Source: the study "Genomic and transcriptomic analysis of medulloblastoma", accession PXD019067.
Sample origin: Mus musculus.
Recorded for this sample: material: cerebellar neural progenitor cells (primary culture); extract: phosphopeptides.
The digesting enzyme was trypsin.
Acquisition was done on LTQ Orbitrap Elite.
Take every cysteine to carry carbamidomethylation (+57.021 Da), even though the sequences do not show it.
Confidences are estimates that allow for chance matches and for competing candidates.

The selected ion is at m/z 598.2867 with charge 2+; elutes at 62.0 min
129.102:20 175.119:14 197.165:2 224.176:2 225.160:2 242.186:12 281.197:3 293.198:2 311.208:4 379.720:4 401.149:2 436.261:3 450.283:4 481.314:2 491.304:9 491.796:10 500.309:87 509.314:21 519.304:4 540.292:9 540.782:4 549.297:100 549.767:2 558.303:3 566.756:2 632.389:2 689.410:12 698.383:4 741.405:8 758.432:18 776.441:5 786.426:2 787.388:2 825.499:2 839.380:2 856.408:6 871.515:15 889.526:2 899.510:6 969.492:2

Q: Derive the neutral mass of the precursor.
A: 1194.559 Da. Working: subtract the proton mass 1.00728 from the m/z, then multiply by 2.

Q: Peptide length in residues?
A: Residues: 9.

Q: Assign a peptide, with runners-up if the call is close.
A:
#1 KIVAS(ph)FS(ph)KR	confident

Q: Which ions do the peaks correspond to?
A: 175.119 -> y_1; 242.186 -> b_2; 519.304 -> y_4-H3PO4; 856.408 -> y_7-H3PO4; 969.492 -> y_8-H3PO4; 224.176 -> b_2-H2O; 225.160 -> b_2-NH3; 481.314 -> b_5-H3PO4; 549.297 -> precursor-H3PO4^2+

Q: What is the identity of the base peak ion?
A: m/z 549.297 is due to precursor-H3PO4^2+, that is, the whole peptide after loss of phosphoric acid.

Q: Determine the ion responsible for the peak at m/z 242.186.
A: m/z 242.186 is assigned as b_2, that is, the first 2 residues (KI), charge 1+.